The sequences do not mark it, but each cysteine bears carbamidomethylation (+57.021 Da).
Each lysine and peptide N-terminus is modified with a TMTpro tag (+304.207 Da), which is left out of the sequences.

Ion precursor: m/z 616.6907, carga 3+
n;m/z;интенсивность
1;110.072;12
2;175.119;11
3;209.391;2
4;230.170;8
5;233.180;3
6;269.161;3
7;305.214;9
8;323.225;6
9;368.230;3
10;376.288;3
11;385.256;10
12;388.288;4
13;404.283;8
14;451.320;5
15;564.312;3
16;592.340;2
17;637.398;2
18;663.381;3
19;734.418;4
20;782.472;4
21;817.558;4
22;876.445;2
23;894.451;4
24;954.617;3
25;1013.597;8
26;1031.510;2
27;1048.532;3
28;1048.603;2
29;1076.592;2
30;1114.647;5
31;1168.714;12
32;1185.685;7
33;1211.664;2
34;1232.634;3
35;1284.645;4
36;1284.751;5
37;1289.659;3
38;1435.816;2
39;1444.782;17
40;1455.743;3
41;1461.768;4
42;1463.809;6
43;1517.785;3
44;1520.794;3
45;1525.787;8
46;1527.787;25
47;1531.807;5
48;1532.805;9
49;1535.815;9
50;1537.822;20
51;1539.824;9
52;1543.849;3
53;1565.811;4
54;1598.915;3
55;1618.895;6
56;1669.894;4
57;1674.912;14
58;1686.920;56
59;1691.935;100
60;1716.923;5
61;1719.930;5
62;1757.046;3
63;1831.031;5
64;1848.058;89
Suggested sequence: VCVACHKPIR - firm
Theoretical neutral mass: 1847.0519 Da
Precursor mass error: -0.9 ppm
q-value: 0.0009
Protein match: PDZ and LIM domain protein 5-like (LOC103062788, A0A9F2WB60)
Organism: Python bivittatus
Observed mass: 1847.050 Da
Stretches of unproven order: P8-I9
Explained peaks: y1 175.119 | y3 385.256 | y4 817.558 | y5 954.617 | y6 1114.647 | y7 1185.685 | y8 1284.751 | y9 1444.782 | b1 404.283 | b2 564.312 | b3 663.381 | b4 734.418 | b5 894.451 | b6 1031.510 | b7 1463.809 | y3-NH3 368.230 | b5-H2O 876.445 | b8-NH3 1543.849 | a1 376.288 | a7 1435.816 | parent 1848.058 | immonium H 110.072 | whole tag 305.214

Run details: Sampled organism(s): Python bivittatus. The sample: material: heart ventricle tissue; mixed: pooled feeding timepoints (TMT multiplex). Proteolysis: trypsin. Data acquired on Q Exactive HF-X. These are deconvoluted peaks, so an ion of higher charge, the precursor included, can appear at its 1+ m/z.